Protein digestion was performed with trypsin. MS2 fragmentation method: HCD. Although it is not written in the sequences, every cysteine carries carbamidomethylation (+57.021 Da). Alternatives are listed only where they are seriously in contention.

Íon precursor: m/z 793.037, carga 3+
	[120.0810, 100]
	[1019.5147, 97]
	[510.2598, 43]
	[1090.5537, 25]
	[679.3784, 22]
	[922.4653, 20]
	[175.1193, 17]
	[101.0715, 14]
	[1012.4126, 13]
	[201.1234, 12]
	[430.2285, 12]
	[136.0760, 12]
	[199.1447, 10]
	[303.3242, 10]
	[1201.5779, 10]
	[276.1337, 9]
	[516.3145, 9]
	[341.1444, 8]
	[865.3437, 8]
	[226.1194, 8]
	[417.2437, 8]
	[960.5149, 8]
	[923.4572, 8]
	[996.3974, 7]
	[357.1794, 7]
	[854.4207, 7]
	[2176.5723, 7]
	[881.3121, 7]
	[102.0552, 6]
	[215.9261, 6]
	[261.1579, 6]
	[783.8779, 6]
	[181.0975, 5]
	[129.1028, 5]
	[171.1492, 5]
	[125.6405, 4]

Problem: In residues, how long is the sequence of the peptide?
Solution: The peptide is 19 residues long.

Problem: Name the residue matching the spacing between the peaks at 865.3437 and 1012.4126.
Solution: With a residue mass of 147.0684, phenylalanine (F) matches the gap of 147.0689.

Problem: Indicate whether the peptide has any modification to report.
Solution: Negative.

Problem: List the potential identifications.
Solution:
- LSFNCENFFQAPQDYVLER: secure

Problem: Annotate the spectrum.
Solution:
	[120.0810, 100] immonium F
	[1019.5147, 97] y8
	[510.2598, 43] y8^2
	[1090.5537, 25] y9
	[679.3784, 22] y5
	[922.4653, 20] y7
	[175.1193, 17] y1
	[101.0715, 14] immonium Q
	[1012.4126, 13] b8
	[201.1234, 12] b2
	[430.2285, 12] none
	[136.0760, 12] immonium Y
	[199.1447, 10] none
	[303.3242, 10] none
	[1201.5779, 10] y10-NH3
	[276.1337, 9] int FQ
	[516.3145, 9] y4
	[341.1444, 8] int PQD
	[865.3437, 8] b7
	[226.1194, 8] int PQ
	[417.2437, 8] y3
	[960.5149, 8] none
	[923.4572, 8] none
	[996.3974, 7] none
	[357.1794, 7] none
	[854.4207, 7] none
	[2176.5723, 7] none
	[881.3121, 7] none
	[102.0552, 6] immonium E
	[215.9261, 6] none
	[261.1579, 6] none
	[783.8779, 6] none
	[181.0975, 5] none
	[129.1028, 5] none
	[171.1492, 5] none
	[125.6405, 4] none

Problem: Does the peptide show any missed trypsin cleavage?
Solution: No, none.

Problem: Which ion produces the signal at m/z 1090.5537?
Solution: The ion observed at m/z 1090.5537 is y9. It represents the last 9 residues (APQDYVLER), charge 1+.

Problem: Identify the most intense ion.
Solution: The ion at m/z 120.0810 is immonium F, corresponding to the immonium ion of phenylalanine.

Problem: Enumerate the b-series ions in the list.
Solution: b2, b7 and b8.